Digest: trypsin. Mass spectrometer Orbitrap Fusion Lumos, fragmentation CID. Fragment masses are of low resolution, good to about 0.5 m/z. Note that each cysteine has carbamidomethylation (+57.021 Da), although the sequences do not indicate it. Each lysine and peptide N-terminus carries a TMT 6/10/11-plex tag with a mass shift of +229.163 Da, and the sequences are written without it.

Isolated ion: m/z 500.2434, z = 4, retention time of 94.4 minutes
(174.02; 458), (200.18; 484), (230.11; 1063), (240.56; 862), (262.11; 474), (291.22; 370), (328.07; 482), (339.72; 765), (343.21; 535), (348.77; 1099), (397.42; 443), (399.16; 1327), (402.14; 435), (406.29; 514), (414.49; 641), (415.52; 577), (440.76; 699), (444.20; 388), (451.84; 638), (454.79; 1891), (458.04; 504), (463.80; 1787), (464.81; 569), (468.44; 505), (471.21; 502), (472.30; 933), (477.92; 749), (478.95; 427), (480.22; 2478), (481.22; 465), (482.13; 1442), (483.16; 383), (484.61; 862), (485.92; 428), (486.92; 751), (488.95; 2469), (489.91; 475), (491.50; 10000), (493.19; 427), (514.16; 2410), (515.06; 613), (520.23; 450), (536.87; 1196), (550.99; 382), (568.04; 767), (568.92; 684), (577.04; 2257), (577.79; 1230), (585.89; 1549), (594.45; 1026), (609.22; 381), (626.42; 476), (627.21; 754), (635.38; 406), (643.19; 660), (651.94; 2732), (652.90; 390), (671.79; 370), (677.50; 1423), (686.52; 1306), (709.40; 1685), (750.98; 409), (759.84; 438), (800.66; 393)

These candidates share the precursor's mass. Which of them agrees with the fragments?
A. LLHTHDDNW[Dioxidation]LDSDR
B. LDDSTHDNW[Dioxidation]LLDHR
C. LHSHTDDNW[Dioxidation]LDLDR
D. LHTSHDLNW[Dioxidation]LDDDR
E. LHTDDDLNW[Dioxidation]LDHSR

Select E (LHTDDDLNW[Dioxidation]LDHSR).

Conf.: 90%
Ions assigned: [(651.94, "y10^2+"), (480.22, "b2 or y7^2+"), (514.16, "y4"), (577.04, "b8^2+"), (463.80, "b6^2+"), (709.40, "y11^2+"), (677.50, "b9-18^2+"), (399.16, "y3"), (686.52, "b9^2+"), (536.87, "y8^2+"), (348.77, "b4^2+"), (594.45, "y9^2+"), (240.56, "b2^2+"), (627.21, "y5"), (515.06, "y4 13C"), (343.21, "b1"), (262.11, "y2"), (520.23, "b7^2+"), (759.84, "y12^2+")]